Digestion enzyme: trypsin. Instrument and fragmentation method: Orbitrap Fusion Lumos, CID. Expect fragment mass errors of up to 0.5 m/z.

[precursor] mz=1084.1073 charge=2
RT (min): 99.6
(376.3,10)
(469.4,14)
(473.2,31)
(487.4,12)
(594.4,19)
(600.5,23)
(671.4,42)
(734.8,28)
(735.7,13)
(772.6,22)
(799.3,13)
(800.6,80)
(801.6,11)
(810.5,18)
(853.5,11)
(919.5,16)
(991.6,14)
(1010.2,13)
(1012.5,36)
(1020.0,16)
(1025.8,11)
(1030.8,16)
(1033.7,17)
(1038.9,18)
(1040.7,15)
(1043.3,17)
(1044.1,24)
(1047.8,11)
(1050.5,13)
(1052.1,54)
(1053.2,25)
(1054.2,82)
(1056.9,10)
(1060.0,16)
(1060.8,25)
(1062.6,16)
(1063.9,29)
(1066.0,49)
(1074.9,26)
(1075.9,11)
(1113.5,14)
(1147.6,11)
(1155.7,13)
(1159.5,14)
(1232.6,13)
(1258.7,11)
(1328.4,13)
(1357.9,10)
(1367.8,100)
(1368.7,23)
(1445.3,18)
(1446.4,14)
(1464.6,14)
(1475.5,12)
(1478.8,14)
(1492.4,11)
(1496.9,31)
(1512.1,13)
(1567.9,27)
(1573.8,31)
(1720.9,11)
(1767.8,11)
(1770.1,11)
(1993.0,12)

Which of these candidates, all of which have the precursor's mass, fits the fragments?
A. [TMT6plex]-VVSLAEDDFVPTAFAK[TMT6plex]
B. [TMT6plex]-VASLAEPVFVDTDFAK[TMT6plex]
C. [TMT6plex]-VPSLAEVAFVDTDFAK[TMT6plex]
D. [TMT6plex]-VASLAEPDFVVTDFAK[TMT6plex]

Answer: D
Per candidate, the matched b and y ions number 6 for A, 15 for B, 9 for C and 19 for D.

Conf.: 99%
Matched peaks: y1 = 376.3 | y3 = 594.4 | y5 = 810.5 | y8 = 1155.7 | y10 = 1367.8 | y11 = 1496.9 | y12 = 1567.9 | y14 = 1767.8 | b3 = 487.4 | b4 = 600.5 | b5 = 671.4 | b6 = 800.6 | b8 = 1012.5 | b9 = 1159.5 | b10 = 1258.7 | b11 = 1357.9 | b13 = 1573.8 | b14 = 1720.9 | y7-NH3 = 991.6 | y11-H2O = 1478.8 | b3-H2O = 469.4 | a6 = 772.6 | b6 13C = 801.6 | y10 13C = 1368.7